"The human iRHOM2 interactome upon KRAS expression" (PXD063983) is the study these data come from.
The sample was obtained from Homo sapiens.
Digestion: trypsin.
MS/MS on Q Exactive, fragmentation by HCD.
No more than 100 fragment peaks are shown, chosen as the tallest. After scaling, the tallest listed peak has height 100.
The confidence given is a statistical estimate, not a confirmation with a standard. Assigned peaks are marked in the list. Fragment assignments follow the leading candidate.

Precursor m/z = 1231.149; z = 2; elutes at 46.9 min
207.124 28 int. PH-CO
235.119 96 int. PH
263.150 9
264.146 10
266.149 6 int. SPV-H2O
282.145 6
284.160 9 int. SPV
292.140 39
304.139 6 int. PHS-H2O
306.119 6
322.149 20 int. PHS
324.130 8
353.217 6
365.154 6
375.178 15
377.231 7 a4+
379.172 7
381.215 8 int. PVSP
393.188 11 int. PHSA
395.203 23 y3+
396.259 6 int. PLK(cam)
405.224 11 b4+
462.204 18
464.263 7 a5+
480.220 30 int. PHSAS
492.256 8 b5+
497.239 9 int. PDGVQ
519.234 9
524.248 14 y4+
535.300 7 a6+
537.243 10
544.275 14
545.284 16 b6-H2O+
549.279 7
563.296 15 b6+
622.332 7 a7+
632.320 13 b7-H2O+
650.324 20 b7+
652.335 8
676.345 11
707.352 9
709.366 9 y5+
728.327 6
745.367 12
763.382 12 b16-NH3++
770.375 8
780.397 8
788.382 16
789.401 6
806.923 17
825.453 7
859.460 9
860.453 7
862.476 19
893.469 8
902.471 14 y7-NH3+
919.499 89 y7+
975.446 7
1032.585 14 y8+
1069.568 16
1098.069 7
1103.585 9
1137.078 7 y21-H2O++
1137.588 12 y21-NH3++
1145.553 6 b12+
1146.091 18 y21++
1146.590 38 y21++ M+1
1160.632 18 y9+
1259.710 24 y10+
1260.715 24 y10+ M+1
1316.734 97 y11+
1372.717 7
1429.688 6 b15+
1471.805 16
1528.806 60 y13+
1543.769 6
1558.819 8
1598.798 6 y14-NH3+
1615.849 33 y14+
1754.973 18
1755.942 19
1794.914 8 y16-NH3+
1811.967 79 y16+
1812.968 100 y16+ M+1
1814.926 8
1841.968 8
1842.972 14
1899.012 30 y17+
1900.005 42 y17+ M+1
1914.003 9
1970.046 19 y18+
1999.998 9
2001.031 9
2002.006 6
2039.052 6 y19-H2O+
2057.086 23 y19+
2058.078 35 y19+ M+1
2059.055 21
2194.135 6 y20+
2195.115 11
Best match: GIPHSASPVSPDGVQIPLK(cam)EYGR (prob. 75%)